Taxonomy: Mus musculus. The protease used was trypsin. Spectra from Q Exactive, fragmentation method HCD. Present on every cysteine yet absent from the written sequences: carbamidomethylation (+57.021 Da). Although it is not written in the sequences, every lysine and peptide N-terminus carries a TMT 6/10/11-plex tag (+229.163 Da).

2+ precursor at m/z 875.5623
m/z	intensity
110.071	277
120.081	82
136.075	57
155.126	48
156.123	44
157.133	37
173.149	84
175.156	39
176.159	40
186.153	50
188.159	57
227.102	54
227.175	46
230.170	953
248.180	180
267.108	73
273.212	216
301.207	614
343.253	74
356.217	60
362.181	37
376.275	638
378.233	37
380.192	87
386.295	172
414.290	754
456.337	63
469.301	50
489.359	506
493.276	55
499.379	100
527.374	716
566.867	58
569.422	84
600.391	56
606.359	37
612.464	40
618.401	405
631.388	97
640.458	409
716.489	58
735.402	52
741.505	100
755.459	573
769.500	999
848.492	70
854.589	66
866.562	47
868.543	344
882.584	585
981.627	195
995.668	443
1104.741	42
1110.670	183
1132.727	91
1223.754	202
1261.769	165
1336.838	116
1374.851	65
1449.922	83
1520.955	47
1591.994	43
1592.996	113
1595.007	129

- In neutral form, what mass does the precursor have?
  1749.110 Da, where the mass equals 2 times (m/z − 1.00728).

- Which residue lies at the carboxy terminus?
  Lysine, symbol K.

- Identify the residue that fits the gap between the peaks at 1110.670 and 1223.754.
  For a gap of 113.084, the match is leucine or isoleucine (L/I), with residue mass 113.084.

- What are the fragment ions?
  b5	769.500
whole tag	230.170
b2	414.290
b3	527.374
y1	376.275
b1	301.207
b6	882.584
y4	755.459
y2	489.359
b7	995.668
b4	640.458
y3	618.401
y5	868.543
imm H	110.071
a1	273.212
y8	1223.754
y6	981.627
y7	1110.670
a2	386.295
b9	1261.769
y9	1336.838
a5	741.505
a3	499.379
b9^2+	631.388
b8	1132.727
internal LHE	380.192
y10	1449.922
internal HE	267.108
a6	854.589
b10	1374.851
internal LLE	356.217
b8^2+	566.867
y3-18	600.391
internal EILH	493.276
internal LLLE	469.301
prec-18^2+	866.562
internal LL	227.175
a4	612.464
internal LHE-18	362.181

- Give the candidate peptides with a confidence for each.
  ALLLEILHEIK, secure

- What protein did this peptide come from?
  ERO1-like protein alpha (Ero1a, Q8R180), residues 338 to 348.

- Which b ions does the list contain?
  b1, b2, b3, b4, b5, b6, b7, b8, b9 and b10.